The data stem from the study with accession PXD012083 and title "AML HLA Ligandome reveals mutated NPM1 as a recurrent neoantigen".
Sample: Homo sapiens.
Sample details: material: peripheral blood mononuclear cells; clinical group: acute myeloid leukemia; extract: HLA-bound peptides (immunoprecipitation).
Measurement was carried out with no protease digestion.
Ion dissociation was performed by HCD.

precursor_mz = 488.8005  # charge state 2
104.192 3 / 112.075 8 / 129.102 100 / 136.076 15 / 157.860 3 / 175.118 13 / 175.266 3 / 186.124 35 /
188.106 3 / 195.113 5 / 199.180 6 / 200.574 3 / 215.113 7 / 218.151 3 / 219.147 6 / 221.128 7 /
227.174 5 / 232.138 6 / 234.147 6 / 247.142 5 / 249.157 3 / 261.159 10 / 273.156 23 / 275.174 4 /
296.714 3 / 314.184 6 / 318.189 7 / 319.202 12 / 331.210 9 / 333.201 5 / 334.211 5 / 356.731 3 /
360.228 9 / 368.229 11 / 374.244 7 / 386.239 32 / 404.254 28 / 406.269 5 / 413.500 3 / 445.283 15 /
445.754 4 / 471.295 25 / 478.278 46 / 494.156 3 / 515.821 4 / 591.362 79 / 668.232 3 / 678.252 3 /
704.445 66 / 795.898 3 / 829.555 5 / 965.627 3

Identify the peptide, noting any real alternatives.
- SGKIIFVGR: very high, 99%

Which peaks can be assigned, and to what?
y1	175.118
int(GK)	186.124
int(II-CO)	199.180
y2-NH3	215.113
int(FV-CO)	219.147
int(II)	227.174
y2	232.138
int(FV)	247.142
int(IF)	261.159
b3	273.156
y3-NH3	314.184
y3	331.210
int(IFV)	360.228
b4-H2O	368.229
int(IIF)	374.244
b4	386.239
y8++	445.283
y4	478.278
y5	591.362
y6	704.445

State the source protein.
Polyadenylate-binding protein 4 (PABPC4, Q13310), residues 257 to 265.

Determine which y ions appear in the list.
y1, y2, y3, y4, y5, y6 and y8.

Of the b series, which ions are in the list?
b3 and b4.